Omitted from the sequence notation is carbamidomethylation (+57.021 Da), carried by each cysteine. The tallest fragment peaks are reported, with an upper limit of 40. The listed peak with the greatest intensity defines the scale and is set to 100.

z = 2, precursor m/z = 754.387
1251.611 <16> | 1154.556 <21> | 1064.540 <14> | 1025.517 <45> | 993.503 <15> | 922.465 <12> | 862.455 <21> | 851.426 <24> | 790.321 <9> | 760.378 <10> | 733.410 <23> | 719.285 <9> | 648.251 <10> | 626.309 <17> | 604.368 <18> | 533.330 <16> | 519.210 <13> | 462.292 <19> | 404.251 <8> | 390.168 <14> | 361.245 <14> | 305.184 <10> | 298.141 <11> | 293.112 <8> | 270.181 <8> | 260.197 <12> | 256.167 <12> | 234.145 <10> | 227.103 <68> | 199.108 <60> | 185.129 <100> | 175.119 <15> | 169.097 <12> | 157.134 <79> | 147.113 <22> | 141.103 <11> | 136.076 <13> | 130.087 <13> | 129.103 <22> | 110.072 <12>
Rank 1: ALAPEYEEAATTLK as its M+1 isotope
Confidence in the match: very likely, 90%
Monoisotopic mass: 1505.7613 Da | Stretches of unproven order: A1-L2
Matched peaks: 185.13 b2+, 157.13 a2+, 227.10 int. PE, 199.11 int. PE-CO, 1025.52 y9+, 733.41 y7+, 147.11 y1+, 129.10 y1-H2O+, 1154.56 y10+, 862.46 y8+, 462.29 y4+, 604.37 y6+, 626.31 y11++, 1251.61 y11+, 533.33 y5+, 361.25 y3+, 390.17 int. PEY, 136.08 immonium Y, 519.21 int. PEYE, 130.09 y1-NH3+, 256.17 b3+, 169.10 int. AP, 260.20 y2+, 141.10 int. AP-CO, 298.14 int. APE, 648.25 int. PEYEE, 719.29 int. PEYEEA, 293.11 int. EY

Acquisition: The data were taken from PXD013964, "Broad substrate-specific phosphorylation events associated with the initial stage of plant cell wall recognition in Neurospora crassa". The sample was taken from Neurospora crassa. Sample details: strain: FGSC 2489; genotype: wild type; medium: Vogel's salts, pre-grown on 2% sucrose; treatment: D-galacturonic acid + L-rhamnose; dose: 1 mM each; time: 2 minute. The protease used was trypsin. Tandem mass spectra were obtained on Q Exactive.